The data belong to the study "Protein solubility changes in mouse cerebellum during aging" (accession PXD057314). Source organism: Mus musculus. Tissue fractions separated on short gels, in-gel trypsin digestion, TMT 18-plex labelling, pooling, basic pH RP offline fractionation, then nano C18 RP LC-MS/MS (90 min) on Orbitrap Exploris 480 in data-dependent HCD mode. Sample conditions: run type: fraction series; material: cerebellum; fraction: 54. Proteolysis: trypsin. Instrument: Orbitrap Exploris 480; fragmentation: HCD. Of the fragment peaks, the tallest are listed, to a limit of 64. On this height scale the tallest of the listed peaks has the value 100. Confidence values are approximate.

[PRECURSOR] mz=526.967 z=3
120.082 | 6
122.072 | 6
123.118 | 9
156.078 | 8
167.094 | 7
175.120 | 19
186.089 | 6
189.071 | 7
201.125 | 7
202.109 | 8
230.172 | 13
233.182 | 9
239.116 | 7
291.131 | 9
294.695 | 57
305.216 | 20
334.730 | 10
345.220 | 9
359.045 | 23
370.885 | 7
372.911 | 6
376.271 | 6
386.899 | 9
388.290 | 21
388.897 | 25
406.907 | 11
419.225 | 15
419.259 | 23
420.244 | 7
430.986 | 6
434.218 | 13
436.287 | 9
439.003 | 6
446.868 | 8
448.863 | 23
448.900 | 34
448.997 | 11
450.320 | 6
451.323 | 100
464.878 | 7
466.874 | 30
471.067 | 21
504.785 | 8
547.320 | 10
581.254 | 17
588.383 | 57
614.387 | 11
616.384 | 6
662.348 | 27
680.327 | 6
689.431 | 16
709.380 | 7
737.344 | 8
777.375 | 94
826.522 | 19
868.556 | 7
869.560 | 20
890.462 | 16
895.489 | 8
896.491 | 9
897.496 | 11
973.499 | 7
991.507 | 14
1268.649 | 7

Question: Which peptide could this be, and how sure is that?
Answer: (tmtpro)-NQDDLTHK(tmtpro) - high

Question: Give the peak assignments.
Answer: internal-TH 239.116, y2++ 294.695, tag ion 305.216, y3++ 345.220, b1 419.259, y1 451.323, b2 547.320, y2 588.383, b3 662.348, y3 689.431, b4 777.375, b5 890.462, b6-H2O 973.499, b6 991.507

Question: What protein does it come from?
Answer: DNA-directed RNA polymerase II subunit RPB1 (Polr2a, P08775), residues 272 to 279.

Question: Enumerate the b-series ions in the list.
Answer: b1, b2, b3, b4, b5 and b6.